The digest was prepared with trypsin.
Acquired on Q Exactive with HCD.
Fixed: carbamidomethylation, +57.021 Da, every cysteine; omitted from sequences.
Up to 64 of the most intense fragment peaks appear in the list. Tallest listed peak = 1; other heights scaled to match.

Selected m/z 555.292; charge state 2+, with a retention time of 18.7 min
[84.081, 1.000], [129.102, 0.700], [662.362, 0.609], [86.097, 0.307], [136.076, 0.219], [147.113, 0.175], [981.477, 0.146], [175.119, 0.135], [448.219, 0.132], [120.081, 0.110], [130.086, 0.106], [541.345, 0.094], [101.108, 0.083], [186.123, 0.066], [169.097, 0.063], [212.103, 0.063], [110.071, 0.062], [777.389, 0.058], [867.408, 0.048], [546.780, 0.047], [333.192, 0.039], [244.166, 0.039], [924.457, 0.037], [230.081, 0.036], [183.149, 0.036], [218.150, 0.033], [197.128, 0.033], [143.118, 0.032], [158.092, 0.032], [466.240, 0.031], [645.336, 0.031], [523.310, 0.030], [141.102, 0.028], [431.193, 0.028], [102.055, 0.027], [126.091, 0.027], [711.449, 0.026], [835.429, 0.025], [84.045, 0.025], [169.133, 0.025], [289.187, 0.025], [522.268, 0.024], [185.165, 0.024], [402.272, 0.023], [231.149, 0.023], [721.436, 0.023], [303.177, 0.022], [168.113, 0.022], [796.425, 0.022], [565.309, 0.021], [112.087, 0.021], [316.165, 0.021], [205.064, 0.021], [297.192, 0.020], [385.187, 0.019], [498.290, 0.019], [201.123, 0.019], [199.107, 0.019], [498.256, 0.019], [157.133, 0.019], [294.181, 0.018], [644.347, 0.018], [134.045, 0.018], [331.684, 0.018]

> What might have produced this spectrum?
KGFDPVYGAR (0.99)

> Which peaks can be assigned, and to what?
84.081,immonium K-NH3
662.362,y6
136.076,immonium Y
981.477,y9
175.119,y1
448.219,b4
120.081,immonium F
101.108,a1
186.123,b2
169.097,b2-NH3
777.389,y7
546.780,precursor-NH3^2
333.192,b3
924.457,y8
158.092,y1-NH3
466.240,y4
645.336,y6-NH3
431.193,b4-NH3
303.177,y3
168.113,b2-H2O
565.309,y5
112.087,immonium R-NH3
316.165,b3-NH3
331.684,y6^2

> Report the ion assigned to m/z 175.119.
Ion: y1. m/z: 175.119. Corresponds to the last residue (R), charge 1+.